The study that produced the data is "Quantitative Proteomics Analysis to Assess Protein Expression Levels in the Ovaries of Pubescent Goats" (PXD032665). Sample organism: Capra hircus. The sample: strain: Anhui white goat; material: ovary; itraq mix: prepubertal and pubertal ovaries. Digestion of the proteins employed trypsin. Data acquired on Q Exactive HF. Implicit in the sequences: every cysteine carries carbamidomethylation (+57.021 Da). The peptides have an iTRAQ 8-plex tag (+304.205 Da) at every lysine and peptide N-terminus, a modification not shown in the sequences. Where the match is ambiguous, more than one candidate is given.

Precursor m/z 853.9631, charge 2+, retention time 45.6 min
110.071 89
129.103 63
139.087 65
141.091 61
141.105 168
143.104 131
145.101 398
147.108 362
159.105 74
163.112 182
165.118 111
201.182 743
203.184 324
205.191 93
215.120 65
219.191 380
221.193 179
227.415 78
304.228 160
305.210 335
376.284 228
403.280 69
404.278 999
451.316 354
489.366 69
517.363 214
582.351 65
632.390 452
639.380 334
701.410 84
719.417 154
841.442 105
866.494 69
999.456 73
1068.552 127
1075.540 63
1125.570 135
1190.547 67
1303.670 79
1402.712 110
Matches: {"VLDSFSN(+0.98)GMK": "98%"}
Mods: deamidation on N7; Elemental formula: C61[13C]14H123N17[15N]2O23S; Calculated mass: 1705.9170 Da; Precursor error: -3.2 ppm; Share of listed intensity explained: 50%; Bonds covered: 8 of 9; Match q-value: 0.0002; Observed mass: 1705.912 Da
Ions assigned: tag ion = 305.210, a1 = 376.284, b1 = 404.278, y1 = 451.316, a2 = 489.366, b2 = 517.363, y2 = 582.351, b3 = 632.390, y3 = 639.380, b4-H2O = 701.410, b4 = 719.417, y5 = 841.442, b5 = 866.494, b7 = 1068.552, y7 = 1075.540, b8 = 1125.570, y8 = 1190.547, y9 = 1303.670